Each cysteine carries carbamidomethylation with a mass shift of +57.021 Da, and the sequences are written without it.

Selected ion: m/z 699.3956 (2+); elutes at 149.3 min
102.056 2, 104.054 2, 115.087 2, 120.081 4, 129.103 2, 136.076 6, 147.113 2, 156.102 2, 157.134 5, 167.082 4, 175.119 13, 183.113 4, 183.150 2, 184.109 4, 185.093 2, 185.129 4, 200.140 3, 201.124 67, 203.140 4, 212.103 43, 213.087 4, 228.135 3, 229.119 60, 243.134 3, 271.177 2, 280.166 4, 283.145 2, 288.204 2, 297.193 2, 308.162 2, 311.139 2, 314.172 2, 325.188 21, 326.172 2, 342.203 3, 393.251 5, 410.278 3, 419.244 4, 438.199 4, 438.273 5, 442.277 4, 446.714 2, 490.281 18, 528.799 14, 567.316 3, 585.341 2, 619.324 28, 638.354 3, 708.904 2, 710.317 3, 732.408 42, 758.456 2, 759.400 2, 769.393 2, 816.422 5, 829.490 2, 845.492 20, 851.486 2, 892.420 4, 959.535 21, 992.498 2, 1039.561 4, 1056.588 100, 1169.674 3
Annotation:
175.12 y1 +R
288.20 y2 +I
419.24 y3 +M
490.28 y4 +A
619.32 y5 +E
732.41 y6 +L
845.49 y7 +I
959.54 y8 +N
1056.59 y9 +P
528.80 y9^2
1169.67 y10 +I
585.34 y10^2
229.12 b2 +DI
342.20 b3 +I
271.18 y2-17
1039.56 y9-17
201.12 a2
184.11 PN-28 internal
200.14 NI-28 internal
212.10 PN internal
228.14 NI internal
243.13 LE internal
314.17 LEA internal
325.19 IPN internal
438.27 IIPN internal
567.32 PNILE internal
638.35 PNILEA internal
102.06 immonium E
104.05 immonium M
Plausible peptides:
- DIIPNILEAMIR (0.99)
PTMs: none
Chemical formula: C62H108N16O18S
Calculated mass: 1396.7748 Da
Precursor error: +1.3 ppm
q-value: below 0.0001
Neutral mass: 1396.777 Da

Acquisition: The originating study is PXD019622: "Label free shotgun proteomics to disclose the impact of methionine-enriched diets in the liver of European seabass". The origin of the sample is Dicentrarchus labrax. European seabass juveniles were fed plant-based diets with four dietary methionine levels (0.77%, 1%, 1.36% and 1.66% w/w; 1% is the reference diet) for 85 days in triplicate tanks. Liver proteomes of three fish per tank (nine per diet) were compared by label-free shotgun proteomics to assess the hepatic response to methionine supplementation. Conditions of this sample: material: liver; time: 85 days of feeding. The digest was prepared with trypsin. The spectra were recorded on Q Exactive.